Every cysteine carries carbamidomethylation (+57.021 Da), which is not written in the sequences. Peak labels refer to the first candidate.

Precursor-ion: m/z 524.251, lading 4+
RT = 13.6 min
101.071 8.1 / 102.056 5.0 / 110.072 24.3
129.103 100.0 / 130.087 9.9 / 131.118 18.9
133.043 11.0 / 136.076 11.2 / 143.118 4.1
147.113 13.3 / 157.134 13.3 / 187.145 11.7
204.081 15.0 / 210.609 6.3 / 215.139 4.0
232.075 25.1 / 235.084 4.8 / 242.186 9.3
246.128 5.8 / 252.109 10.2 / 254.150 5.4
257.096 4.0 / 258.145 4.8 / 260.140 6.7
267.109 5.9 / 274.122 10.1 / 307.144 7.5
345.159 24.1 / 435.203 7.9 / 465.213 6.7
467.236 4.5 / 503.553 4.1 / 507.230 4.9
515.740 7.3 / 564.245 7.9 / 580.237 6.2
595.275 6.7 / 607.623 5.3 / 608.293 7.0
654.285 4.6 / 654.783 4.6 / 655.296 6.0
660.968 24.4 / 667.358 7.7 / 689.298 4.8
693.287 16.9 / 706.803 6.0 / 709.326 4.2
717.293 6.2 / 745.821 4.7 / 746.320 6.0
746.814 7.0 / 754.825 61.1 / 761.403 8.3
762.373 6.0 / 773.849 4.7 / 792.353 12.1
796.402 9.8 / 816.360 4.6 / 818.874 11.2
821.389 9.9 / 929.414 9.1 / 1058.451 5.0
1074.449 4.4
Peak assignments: 101.071 Q immonium | 102.056 E immonium | 110.072 H immonium | 129.103 y1-H2O | 130.087 y1-NH3 | 133.043 C(cam) immonium | 147.113 y1 | 204.081 int CA-CO | 232.075 int CA | 242.186 int LK | 246.128 a2 | 258.145 y2-NH3 | 267.109 int EH | 274.122 b2 | 345.159 b3 | 435.203 y3 | 465.213 y7(2+) | 503.553 y12(3+) | 564.245 y4 | 580.237 int PSEHE | 607.623 y15(3+) | 660.968 y16(3+) | 693.287 y5 | 717.293 int PSEHEH | 745.821 y12-H2O(2+) | 746.320 y12-H2O(2+) M+1 | 754.825 y12(2+) | 792.353 y6 | 818.874 y13(2+) | 821.389 b14-H2O(2+) | 929.414 y7 | 1058.451 y8
Putative peptide: ICALKPSEHEHVEECQK
Match confidence: 99%
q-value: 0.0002 | Protein: Coadhesin-like (LOC116291854, A0A6P8HJ95) | Neutral mass: 2092.975 Da

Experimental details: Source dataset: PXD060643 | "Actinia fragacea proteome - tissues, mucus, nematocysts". The biological source of the sample is Actinia fragacea. SDT lysis with sonication (tissues homogenised), FASP with trypsin digestion, C18 desalting; nano-LC-MS/MS on PepMap C18 column, Q Exactive HF, positive mode, data-dependent top-15 acquisition. Conditions of this sample: extract: SDT buffer protein extract, trypsin digest. Proteins were proteolysed with trypsin. The measurements used Q Exactive HF as the mass spectrometer and HCD for fragmentation.